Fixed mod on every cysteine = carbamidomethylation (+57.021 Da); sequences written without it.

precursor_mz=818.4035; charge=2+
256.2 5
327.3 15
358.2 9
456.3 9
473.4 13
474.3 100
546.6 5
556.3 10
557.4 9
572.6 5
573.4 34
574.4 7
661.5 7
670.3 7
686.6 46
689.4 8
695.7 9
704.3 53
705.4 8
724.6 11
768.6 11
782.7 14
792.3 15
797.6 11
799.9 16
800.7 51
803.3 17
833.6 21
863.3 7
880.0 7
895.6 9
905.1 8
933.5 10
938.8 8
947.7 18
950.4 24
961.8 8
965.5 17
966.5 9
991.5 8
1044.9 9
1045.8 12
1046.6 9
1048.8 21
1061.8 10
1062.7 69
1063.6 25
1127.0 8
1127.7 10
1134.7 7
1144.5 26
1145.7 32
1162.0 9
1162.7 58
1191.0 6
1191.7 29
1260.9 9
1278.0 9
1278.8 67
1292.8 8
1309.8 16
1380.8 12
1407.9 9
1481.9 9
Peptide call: DLESEDNFLVFATK[Label:13C(6)15N(2)] (very high)
Modified residues: a heavy SILAC label on K14 | Formula: C67[13C]6H110N14[15N]2O26 | Calculated mass: 1634.7919 Da | Error: +0.3 ppm | Share of listed intensity explained: 65% | Cleavages seen: 12 of 13 | Order not fixed by the main ion series: D1-L2
Marked peaks:
ion	m/z
y2 +TK[Label:13C(6)15N(2)]	256.2
y3 +A	327.3
y4 +F	474.3
y5 +V	573.4
y6 +L	686.6
y7 +F	833.6
y8 +N	947.7
y9 +D	1062.7
y10 +E	1191.7
y11 +S	1278.8
y12 +E	1407.9
y12++	704.3
b3 +DLE	358.2
b5 +SE	574.4
b6 +D	689.4
b7 +N	803.3
b8 +F	950.4
b9 +L	1063.6
b10 +V	1162.7
b11 +F	1309.8
b12 +A	1380.8
b13 +T	1481.9
y4-H2O	456.3
b5-H2O	556.3
b8-NH3	933.5
b10-NH3	1145.7
b11-NH3	1292.8
a6	661.5
a10	1134.7

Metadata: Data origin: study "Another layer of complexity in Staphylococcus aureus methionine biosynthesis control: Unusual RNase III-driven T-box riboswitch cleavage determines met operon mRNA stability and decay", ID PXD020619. Sample organism: Staphylococcus aureus subsp. aureus str. Newman. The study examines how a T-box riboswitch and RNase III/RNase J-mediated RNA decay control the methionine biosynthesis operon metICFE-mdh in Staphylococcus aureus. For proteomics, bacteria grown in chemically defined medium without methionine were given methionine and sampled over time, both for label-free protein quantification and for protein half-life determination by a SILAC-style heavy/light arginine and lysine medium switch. Sample conditions: strain: Newman; material: cells; medium: chemically defined medium without methionine; treatment: methionine addition after methionine deprivation; dose: 10 mM methionine. Cleaved with trypsin. Low-resolution MS/MS; allow 0.5 m/z on fragment masses.